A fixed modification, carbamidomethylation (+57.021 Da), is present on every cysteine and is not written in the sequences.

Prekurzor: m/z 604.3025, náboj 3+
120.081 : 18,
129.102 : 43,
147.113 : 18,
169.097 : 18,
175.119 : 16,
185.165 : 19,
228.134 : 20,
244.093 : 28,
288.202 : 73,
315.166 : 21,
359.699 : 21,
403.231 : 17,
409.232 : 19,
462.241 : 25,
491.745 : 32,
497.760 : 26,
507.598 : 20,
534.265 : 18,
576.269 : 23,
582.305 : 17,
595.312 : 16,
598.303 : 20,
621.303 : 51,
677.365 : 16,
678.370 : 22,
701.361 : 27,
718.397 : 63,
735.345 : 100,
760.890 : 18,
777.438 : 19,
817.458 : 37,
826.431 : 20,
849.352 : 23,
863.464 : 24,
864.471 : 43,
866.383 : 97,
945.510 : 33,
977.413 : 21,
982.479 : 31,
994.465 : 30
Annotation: 175.119 = y1 | 288.202 = y2 | 403.231 = y3 | 534.265 = y4 | 621.303 = y5 | 735.345 = y6 | 866.383 = y7 | 718.397 = b6 | 359.699 = b6++ | 817.458 = b7 | 409.232 = b7++ | 945.510 = b8 | 849.352 = y7-NH3 | 977.413 = y8-NH3 | 701.361 = b6-NH3 | 598.303 = precursor-H2O+++ | 228.134 = internal NL | 120.081 = Imm-F
Sequence: KTFNLNVQMNSMDIR
Match confidence: very high
PTMs: none
Formula: C76H127N23O24S2
Calculated mass: 1809.8866 Da
Bond coverage: 9 of 14
Precursor neutral mass: 1809.886 Da

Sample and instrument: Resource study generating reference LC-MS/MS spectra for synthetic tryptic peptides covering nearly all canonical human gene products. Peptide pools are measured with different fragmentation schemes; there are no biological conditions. The sample: run type: standard. The method of fragmentation was HCD. The peptides are synthetic standards.